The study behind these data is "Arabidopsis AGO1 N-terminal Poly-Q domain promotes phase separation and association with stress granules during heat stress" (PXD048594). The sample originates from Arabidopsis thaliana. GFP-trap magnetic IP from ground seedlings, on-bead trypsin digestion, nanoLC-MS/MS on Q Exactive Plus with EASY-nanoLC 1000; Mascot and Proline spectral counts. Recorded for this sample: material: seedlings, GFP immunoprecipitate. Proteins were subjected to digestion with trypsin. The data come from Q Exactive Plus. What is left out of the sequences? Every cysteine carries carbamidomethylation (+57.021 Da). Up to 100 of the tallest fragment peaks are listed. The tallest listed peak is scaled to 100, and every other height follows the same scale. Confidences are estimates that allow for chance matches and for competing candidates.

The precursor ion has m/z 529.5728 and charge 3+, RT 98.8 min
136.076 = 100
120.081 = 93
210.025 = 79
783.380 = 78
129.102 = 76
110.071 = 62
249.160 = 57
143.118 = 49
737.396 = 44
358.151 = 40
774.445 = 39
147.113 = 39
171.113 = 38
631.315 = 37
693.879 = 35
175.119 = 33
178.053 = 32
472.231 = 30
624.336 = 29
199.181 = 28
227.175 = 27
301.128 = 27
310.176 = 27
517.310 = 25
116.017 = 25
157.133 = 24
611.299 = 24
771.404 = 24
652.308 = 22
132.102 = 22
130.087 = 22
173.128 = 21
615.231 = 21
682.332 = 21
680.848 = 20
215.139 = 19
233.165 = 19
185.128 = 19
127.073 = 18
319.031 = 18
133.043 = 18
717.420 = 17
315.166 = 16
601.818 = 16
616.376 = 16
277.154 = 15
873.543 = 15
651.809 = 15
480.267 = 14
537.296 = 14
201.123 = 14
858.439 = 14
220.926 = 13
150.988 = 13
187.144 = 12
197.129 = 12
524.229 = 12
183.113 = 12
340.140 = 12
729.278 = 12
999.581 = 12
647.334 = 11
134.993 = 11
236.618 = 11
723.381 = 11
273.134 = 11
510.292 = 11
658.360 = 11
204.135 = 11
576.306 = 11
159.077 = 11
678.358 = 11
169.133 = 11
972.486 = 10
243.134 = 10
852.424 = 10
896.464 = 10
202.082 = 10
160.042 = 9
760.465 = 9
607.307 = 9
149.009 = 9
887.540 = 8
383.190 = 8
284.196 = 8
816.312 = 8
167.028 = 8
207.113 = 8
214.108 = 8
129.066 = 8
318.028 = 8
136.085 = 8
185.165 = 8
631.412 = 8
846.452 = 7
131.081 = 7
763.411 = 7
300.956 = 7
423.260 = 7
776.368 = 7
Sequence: HYGPCNSFNSLYK
Certainty: 99%
PTMs: only the fixed ones; Elemental formula: C71H99N19O21S; Monoisotopic mass: 1585.6984 Da; Error: -1.1 ppm; Explained intensity: 33%; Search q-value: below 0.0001
Assigned peaks: [(147.113, "y(1) +K"), (310.176, "y(2) +Y"), (423.260, "y(3) +L"), (510.292, "y(4) +S"), (624.336, "y(5) +N"), (771.404, "y(6) +F"), (858.439, "y(7) +S"), (972.486, "y(8) +N"), (301.128, "b(2) +HY"), (358.151, "b(3) +G"), (615.231, "b(5) +PC"), (729.278, "b(6) +N"), (816.312, "b(7) +S"), (129.102, "y(1)-H2O"), (130.087, "y(1)-NH3"), (607.307, "y(5)-NH3"), (340.140, "b(3)-H2O"), (273.134, "a(2)"), (315.166, "int. NSL"), (110.071, "imm. H"), (120.081, "imm. F"), (133.043, "imm. C(cam)"), (136.076, "imm. Y")]